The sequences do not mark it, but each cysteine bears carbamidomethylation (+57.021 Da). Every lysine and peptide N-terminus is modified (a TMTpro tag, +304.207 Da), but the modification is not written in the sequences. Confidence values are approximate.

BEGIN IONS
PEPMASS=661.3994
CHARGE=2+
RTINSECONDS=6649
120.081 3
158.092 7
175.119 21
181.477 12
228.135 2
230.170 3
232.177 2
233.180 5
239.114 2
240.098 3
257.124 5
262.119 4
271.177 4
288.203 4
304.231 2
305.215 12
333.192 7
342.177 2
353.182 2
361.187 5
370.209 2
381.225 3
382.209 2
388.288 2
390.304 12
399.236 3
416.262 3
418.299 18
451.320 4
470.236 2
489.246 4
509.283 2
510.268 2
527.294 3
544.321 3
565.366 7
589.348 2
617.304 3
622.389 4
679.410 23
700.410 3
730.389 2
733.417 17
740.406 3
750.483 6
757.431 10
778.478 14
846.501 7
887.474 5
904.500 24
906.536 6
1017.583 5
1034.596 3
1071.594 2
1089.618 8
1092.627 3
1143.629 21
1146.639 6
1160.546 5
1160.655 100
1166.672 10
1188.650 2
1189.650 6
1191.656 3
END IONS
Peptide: IFGGVQQLR
Reliability: 0.99
Molecular formula: C54[13C]7H101N15[15N]2O15
Monoisotopic mass: 1320.7839 Da
Precursor mass error: +0.3 ppm
Share of listed intensity explained: 44%
Explained peaks:
175.119 y1 +R
288.203 y2 +L
416.262 y3 +Q
544.321 y4 +Q
700.410 y6 +GV
757.431 y7 +G
904.500 y8 +F
418.299 b1 +I
565.366 b2 +F
622.389 b3 +G
679.410 b4 +G
778.478 b5 +V
906.536 b6 +Q
1034.596 b7 +Q
158.092 y1-NH3
271.177 y2-NH3
399.236 y3-NH3
527.294 y4-NH3
740.406 y7-NH3
887.474 y8-NH3
390.304 a1
750.483 a5
262.119 int(FGG)
342.177 int(GGVQ)
361.187 int(FGGV)
370.209 int(QQL)
120.081 imm(F)
305.215 tag ion

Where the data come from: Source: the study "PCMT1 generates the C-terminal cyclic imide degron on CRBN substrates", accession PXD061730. The study covers Homo sapiens and Mus musculus. Sample conditions: run type: fraction series; material: hippocampus; tmt channels: wild type and Crbn knockout mice (4 each); fraction: 10. The peptides come from proteins digested with trypsin. The spectra come from Orbitrap Eclipse, and fragmentation was by HCD.